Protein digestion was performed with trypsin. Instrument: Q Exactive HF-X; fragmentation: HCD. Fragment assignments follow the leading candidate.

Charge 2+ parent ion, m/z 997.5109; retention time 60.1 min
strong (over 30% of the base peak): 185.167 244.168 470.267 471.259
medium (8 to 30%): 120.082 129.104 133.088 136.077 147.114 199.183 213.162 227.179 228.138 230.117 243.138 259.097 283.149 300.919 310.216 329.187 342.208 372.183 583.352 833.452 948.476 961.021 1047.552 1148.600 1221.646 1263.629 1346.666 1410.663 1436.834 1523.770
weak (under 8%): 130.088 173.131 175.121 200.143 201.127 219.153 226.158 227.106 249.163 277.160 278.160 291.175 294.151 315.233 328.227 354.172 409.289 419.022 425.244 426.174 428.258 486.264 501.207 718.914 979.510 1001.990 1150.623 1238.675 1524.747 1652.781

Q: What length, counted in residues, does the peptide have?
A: 17 residues long.

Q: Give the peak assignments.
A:
- y1 +K, 147.114
- y2 +P, 244.168
- y4 +PE, 470.267
- y5 +I, 583.352
- y7 +SY, 833.452
- y8 +D, 948.476
- y9 +V, 1047.552
- y10 +T, 1148.600
- y11 +D, 1263.629
- y12 +M[Oxidation], 1410.663
- y13 +L, 1523.770
- y14 +E, 1652.781
- b2 +VI, 213.162
- b3 +E, 342.208
- b13, 1524.747
- y1-H2O, 129.104
- y1-NH3, 130.088
- y2-H2O, 226.158
- y12-CH4SO, 1346.666
- a2, 185.167
- int. TV-CO, 173.131
- int. TV, 201.127
- int. PE, 227.106
- int. IE, 243.138
- int. YI-CO, 249.163
- int. EE, 259.097
- int. YI, 277.160
- int. IEE-H2O, 354.172
- int. IEE, 372.183
- imm. Y, 136.077

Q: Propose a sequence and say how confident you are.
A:
- VIEELM[Oxidation]DTVDSYIPEPK - strong, 90%

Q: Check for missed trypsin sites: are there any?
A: Missed cleavages: none.